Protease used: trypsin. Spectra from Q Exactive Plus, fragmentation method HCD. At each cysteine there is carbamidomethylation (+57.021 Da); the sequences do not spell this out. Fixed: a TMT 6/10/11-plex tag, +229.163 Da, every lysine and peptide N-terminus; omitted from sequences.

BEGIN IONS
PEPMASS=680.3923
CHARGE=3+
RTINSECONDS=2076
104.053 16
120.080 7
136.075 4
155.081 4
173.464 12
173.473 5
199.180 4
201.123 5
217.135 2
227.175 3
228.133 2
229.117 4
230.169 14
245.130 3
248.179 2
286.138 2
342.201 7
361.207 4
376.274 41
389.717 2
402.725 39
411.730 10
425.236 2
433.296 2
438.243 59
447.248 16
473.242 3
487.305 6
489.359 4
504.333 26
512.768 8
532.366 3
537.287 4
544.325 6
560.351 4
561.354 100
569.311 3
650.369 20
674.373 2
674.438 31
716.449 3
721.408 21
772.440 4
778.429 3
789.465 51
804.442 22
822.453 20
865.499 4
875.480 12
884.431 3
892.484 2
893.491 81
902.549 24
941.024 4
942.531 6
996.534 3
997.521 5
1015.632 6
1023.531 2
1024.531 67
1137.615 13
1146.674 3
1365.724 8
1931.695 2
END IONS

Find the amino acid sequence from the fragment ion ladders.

The precursor has m/z 680.3923 and charge 3+, which gives a neutral mass of 2038.155 Da.

y ions: C-terminus first, starting mass water plus a proton (19.018):
y1 376.274: +357.256 = K(+229.16)
y2 504.333: +128.059 = Q
y3 561.354: +57.021 = G
y4 674.438: +113.084 = L/I
y5 789.465: +115.027 = D
y6 902.549: +113.084 = L/I
y7 1015.632: +113.083 = L/I
y8 1146.674: +131.042 = M
Last y ion to MH+: 892.49 = a gap that this step does not resolve

b series, N-terminal end first, starting from the mass of a proton (1.007):
b ion 537.287: +536.280 = a gap, perhaps C(+57.02) + F, after taking off the terminal +229.16
b ion 650.369: +113.082 = L/I
b ion 721.408: +71.039 = A
b ion 822.453: +101.045 = T
b ion 893.491: +71.038 = A
b ion 1024.531: +131.040 = M
b ion 1137.615: +113.084 = L/I
b ion 1365.724: +228.109 = a gap, perhaps D + L/I, or E + V, or M + P

The steps fix <gap 536.280>LATAMLLDLGQK, where a mass stands for residues that they leave open. Each L may be isoleucine.

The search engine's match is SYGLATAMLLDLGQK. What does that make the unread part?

The gap of 536.280 is (tmt)-SYG, calculated 536.280.
Peptide mass: 2038.154 Da (calculated).

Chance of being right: 99%
Marked peaks: 104.053 -> imm. M | 136.075 -> imm. Y | 199.180 -> int(LL-CO) | 201.123 -> int(LD-CO) | 217.135 -> int(ML-CO) | 227.175 -> int(LL) | 229.117 -> int(LD) | 230.169 -> cleaved tag | 245.130 -> int(ML) | 286.138 -> int(DLG) | 342.201 -> int(LLD) | 376.274 -> y1+ | 473.242 -> int(MLLD) | 487.305 -> y2-NH3+ | 504.333 -> y2+ | 537.287 -> b3+ | 544.325 -> y3-NH3+ | 561.354 -> y3+ | 650.369 -> b4+ | 674.438 -> y4+ | 721.408 -> b5+ | 772.440 -> y5-NH3+ | 789.465 -> y5+ | 804.442 -> b6-H2O+ | 822.453 -> b6+ | 865.499 -> a7+ | 875.480 -> b7-H2O+ | 893.491 -> b7+ | 902.549 -> y6+ | 996.534 -> a8+ | 1015.632 -> y7+ | 1024.531 -> b8+ | 1137.615 -> b9+ | 1146.674 -> y8+ | 1365.724 -> b11+